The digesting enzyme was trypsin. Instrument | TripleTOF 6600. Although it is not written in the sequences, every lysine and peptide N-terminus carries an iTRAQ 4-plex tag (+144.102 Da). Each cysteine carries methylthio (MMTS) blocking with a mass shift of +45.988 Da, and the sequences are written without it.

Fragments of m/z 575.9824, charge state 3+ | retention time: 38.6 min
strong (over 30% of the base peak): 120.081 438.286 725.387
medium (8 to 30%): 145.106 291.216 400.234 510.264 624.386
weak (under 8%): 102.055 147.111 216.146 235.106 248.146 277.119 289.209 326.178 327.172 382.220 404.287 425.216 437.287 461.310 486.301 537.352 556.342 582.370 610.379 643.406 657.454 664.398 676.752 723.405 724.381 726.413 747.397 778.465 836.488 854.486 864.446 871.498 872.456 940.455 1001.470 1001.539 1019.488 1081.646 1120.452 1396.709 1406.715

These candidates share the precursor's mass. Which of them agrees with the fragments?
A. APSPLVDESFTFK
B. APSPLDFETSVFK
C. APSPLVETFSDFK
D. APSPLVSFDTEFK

The answer is B, APSPLDFETSVFK.

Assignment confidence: very strong
Identified fragments:
291.216,y1
438.286,y2
537.352,y3
624.386,y4
854.486,y6
1001.539,y7
216.146,b1
400.234,b3
610.379,b5
725.387,b6
872.456,b7
1396.709,y11-17
747.397,y12-17^2
382.220,b3-18
277.119,internal-FE
102.055,imm. E
120.081,imm. F